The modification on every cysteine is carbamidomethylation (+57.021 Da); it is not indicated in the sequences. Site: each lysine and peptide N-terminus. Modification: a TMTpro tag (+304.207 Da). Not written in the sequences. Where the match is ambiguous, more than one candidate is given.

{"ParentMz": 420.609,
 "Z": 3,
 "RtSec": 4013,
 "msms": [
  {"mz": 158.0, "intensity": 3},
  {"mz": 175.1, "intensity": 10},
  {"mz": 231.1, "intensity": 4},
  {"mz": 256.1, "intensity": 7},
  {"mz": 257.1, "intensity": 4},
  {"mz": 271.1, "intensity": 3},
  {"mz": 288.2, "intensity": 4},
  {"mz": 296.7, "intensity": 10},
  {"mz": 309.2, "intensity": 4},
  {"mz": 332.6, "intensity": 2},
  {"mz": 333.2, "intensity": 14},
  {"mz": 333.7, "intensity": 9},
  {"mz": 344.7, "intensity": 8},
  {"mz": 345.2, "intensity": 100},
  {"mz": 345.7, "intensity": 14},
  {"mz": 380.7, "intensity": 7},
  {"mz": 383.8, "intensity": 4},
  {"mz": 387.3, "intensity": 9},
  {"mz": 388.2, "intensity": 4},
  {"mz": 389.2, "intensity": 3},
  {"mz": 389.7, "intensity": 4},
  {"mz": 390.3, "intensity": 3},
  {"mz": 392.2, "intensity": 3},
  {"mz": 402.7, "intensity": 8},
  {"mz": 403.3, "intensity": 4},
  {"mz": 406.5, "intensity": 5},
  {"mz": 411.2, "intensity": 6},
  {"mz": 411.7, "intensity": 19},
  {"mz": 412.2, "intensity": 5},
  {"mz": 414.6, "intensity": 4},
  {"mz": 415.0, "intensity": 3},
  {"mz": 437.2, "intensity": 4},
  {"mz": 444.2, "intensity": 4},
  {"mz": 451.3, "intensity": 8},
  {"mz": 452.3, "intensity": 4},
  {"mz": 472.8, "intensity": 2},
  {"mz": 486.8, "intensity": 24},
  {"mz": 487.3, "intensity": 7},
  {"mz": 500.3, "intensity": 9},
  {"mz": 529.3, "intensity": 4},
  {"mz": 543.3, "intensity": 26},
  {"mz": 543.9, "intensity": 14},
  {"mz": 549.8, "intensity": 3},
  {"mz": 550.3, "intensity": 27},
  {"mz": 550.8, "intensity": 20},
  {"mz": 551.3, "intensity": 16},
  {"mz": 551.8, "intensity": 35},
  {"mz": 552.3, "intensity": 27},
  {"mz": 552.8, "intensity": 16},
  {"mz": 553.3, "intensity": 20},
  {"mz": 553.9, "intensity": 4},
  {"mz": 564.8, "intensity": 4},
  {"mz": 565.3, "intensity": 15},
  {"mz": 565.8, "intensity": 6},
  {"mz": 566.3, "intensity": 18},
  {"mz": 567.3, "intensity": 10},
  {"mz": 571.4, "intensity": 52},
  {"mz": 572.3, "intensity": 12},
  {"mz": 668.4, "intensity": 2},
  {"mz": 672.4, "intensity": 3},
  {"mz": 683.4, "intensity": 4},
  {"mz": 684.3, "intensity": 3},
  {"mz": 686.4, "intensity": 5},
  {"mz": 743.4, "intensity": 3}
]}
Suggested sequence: RLDALVLR (very high, 99%)
PTMs: only the fixed ones
Formula: C50[13C]7H103N15[15N]2O14
Backbone bonds with an ion: 6 of 7
Protein: Small ribosomal subunit protein uS4 (rpsD, A0A291Q476)
Protein positions: 93-100
Organism: Streptomyces formicae
Precursor neutral mass: 1258.805 Da
Fragment annotation: 175.1 = y1; 288.2 = y2; 387.3 = y3; 500.3 = y4; 571.4 = y5; 686.4 = y6; 345.2 = b3^2; 486.8 = b6^2; 543.3 = b7^2; 572.3 = y5 M+1

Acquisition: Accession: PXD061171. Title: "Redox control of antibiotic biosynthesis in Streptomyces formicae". The sample was obtained from Streptomyces formicae. Sample details: material: whole-cell biomass; medium: SFM agar; time: 5 days growth. Protease: trypsin. The peptide ions were fragmented by CID; the mass spectrometer was Orbitrap Eclipse. The fragment scans are low resolution (about ±0.5 m/z).